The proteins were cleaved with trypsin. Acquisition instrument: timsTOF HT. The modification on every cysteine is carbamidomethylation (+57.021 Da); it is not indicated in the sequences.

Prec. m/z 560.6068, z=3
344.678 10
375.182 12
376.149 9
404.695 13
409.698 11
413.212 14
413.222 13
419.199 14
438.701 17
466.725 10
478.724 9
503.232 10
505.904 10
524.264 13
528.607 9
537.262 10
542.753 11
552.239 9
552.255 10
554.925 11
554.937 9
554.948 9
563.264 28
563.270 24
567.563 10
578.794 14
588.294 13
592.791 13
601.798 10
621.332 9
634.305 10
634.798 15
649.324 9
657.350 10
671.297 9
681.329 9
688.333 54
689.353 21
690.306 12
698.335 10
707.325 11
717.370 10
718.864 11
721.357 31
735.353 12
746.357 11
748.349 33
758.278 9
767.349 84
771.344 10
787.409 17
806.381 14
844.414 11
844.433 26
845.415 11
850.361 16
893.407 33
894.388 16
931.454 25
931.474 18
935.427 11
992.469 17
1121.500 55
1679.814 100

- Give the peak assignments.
  413.212  y3+ +HEK
688.333  y5+ +FQ
344.678  y5++
787.409  y6+ +V
844.433  y7+ +G
931.454  y8+ +S
563.270  b5+
375.182  b6++ +W
893.407  b8+ +SG
992.469  b9+ +V
634.305  b11++ +FQ
767.349  b13++ +HE
554.925  precursor-NH3+++
1679.814  precursor+

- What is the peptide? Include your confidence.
  HRGPDWSGVFQHEK
Confidence: secure, 99%

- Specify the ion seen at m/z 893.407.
  The ion observed at m/z 893.407 is b8+. It represents the first 8 residues (HRGPDWSG), charge 1+.

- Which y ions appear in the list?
  y3, y5, y6, y7 and y8.